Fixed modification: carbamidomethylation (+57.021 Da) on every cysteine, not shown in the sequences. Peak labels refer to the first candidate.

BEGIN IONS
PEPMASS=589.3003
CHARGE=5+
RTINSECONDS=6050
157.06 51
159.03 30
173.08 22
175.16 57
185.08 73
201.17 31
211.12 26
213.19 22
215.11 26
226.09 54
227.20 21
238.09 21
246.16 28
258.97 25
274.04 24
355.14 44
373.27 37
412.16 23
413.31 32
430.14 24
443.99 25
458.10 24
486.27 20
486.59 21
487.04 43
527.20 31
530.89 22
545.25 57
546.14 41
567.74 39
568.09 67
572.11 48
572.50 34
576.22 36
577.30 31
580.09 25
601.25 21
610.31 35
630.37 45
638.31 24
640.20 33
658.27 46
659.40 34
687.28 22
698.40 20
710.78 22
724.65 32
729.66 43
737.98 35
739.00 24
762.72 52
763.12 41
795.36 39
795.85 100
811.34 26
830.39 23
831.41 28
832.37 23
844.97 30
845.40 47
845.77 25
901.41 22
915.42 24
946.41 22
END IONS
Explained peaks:
mz,ion
175.16,y1
413.31,y3
576.22,y4
795.85,y12^2+
530.89,y12^3+
845.40,y13^2+
901.41,y14^2+
762.72,y18^3+
185.08,b2
430.14,b5
545.25,b6
658.27,b7
412.16,b5-H2O
527.20,b6-H2O
157.06,a2 or y1-H2O
Proposed peptide: SPSASDLPQEELVDQKCLLQKYTHR
Conf.: 99%
Calculated monoisotopic mass: 2941.4604 Da
Error: +1.6 ppm
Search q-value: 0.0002
Source protein: Complement factor I (Cfi, Q61129)
Protein positions: 20-44
Observed mass: 2941.465 Da
Order taken from the database: S1-P2, S3-S5, P8-E11, D14-K21, T23-H24

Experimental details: Taxonomy: Mus musculus. Digested with trypsin. Expect fragment mass errors of up to 0.5 m/z.